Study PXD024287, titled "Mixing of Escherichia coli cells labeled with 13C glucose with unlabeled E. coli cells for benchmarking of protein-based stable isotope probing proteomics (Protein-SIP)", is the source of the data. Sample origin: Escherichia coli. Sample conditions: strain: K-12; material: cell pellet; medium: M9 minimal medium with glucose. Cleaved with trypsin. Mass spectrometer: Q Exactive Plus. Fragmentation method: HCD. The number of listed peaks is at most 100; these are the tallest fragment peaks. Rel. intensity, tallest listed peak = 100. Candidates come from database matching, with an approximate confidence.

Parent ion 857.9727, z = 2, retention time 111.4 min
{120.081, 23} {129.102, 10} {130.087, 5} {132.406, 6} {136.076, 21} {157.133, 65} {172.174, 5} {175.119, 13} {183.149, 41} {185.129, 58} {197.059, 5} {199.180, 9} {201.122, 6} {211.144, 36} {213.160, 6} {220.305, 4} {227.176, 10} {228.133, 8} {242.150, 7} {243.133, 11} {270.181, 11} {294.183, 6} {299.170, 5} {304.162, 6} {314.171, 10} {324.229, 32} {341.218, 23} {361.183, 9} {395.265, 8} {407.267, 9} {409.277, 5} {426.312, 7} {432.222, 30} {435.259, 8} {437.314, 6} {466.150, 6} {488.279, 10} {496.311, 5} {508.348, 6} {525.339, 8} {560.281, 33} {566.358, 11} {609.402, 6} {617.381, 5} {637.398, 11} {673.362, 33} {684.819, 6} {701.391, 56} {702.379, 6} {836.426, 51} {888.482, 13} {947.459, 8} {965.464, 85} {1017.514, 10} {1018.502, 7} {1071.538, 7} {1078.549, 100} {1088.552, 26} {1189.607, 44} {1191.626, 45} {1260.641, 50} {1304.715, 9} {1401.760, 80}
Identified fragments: immonium Y = 136.076, a2 = 157.133, y1 = 175.119, internal-PL-CO = 183.149, b2 = 185.129, internal-LL-CO = 199.180, internal-PL = 211.144, internal-LL = 227.176, internal-LQ = 242.150, internal-IE = 243.133, y2 = 304.162, b3 = 314.171, internal-PLL = 324.229, y3 = 361.183, y4 = 432.222, internal-PLLL = 437.314, y5 = 560.281, internal-PLLLE = 566.358, b6 = 637.398, y6 = 673.362, y12 2+ = 701.391, y7 = 836.426, y8-H2O = 947.459, y8 = 965.464, y9 = 1078.549, y10 = 1191.626, y11 = 1304.715, y12 = 1401.760
Match: AIEPLLLEYLQAGER, 0.99
PTMs: none
Elemental formula: C78H127N19O24
Mass error: +0.4 ppm
Intensity explained: 70%
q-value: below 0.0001